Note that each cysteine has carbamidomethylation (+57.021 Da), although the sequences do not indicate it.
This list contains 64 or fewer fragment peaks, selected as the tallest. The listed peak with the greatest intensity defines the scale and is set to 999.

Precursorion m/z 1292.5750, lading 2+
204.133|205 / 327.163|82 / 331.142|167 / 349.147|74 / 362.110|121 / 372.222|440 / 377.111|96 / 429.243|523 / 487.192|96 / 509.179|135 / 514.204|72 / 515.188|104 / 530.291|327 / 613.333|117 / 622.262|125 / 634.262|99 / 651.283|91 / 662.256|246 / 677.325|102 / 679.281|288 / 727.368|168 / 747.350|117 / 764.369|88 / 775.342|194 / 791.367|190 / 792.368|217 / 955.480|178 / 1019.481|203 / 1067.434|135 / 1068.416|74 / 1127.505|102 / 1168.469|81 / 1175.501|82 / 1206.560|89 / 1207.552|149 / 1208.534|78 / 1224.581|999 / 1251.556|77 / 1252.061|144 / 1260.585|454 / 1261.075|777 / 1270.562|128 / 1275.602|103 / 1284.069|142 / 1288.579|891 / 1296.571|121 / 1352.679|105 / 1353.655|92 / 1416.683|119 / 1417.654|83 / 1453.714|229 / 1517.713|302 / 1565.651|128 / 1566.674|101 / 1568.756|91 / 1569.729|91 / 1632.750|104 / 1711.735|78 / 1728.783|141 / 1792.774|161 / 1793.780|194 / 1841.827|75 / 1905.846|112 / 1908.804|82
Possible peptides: {"GICSNFLCDTKPGDEVNM(ox)TGPAGK": "99%"}
PTMs: oxidation on M18 | Molecular formula: C106H170N30O39S3 | Calculated monoisotopic mass: 2583.1404 Da | Precursor mass error: -1.9 ppm | Backbone bonds with an ion: 14 of 23 | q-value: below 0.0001 | Species: Phaeodactylum tricornutum | Neutral mass: 2583.135 Da
What each peak is: 204.133 y2; 372.222 y4; 429.243 y5; 530.291 y6; 677.325 y7; 791.367 y8; 1019.481 y10; 1288.579 y13; 1416.683 y14; 1517.713 y15; 1632.750 y16; 1792.774 y17; 1905.846 y18; 1127.505 y21++; 331.142 b3; 679.281 b6; 792.368 b7; 1168.469 b10; 1296.571 b11; 1565.651 b14; 1793.780 b16; 727.368 y8-CH4SO; 955.480 y10-CH4SO; 1224.581 y13-CH4SO; 1270.562 y13-H2O; 1352.679 y14-CH4SO; 1453.714 y15-CH4SO; 1568.756 y16-CH4SO; 1728.783 y17-CH4SO; 514.204 b5-H2O; 515.188 b5-NH3; 662.256 b6-NH3; 775.342 b7-NH3; 764.369 a7; 1284.069 precursor-NH3++; 327.163 int TGPA; 349.147 int SNF; 362.110 int CSN; 377.111 int CDT; 509.179 int CSNF

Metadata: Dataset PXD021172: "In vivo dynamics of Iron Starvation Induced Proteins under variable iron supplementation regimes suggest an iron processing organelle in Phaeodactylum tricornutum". The biological source of the sample is Phaeodactylum tricornutum. Recorded for this sample: material: cells. Proteins were cut into peptides with trypsin. Tandem mass spectra were obtained on Q Exactive Plus.